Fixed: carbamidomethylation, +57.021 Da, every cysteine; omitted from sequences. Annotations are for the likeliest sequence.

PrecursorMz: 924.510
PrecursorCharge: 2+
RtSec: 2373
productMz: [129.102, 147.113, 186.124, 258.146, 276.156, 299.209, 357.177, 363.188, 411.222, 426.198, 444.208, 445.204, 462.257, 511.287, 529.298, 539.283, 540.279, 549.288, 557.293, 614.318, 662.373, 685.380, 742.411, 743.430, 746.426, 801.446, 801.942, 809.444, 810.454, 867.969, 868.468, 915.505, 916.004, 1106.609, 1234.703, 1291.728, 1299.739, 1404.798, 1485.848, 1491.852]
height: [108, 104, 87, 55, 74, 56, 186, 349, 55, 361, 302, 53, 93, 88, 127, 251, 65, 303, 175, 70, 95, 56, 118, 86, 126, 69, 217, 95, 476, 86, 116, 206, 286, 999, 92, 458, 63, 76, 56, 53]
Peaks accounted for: {"y1 +K": 147.11, "y2 +E": 276.16, "y3 +S": 363.19, "y4 +V": 462.26, "y5 +S": 549.29, "y6 +I": 662.37, "y7 +F": 809.44, "y10 +PSL": 1106.61, "y11 +K": 1234.70, "y12 +G": 1291.73, "y13 +I": 1404.80, "y14 +S": 1491.85, "y14^2": 746.43, "y15^2 +Q": 810.45, "y16^2 +D": 867.97, "b3 +LDQ": 357.18, "b4 +S": 444.21, "b5 +I": 557.29, "b6 +G": 614.32, "b7 +K": 742.41, "b12": 1299.74, "b14 +SV": 1485.85, "y1-H2O": 129.10, "y2-H2O": 258.15, "y15-H2O^2": 801.45, "y15-NH3^2": 801.94, "b4-H2O": 426.20, "b5-H2O": 539.28, "b10-H2O^2": 511.29, "b13-NH3^2": 685.38, "a5": 529.30, "prec-H2O^2": 915.51, "prec-NH3^2": 916.00, "GK internal": 186.12, "IGK internal": 299.21, "y16^2+i": 868.47}
Call: LDQSIGKPSLFISVSEK
Match confidence: very strong, 99%
Bond coverage: 14 of 16 | Precursor neutral mass: 1847.005 Da

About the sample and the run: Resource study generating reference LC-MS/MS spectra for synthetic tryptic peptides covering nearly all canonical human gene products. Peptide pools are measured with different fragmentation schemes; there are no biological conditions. The fragmentation method was HCD. Sample: chemically synthesised peptides.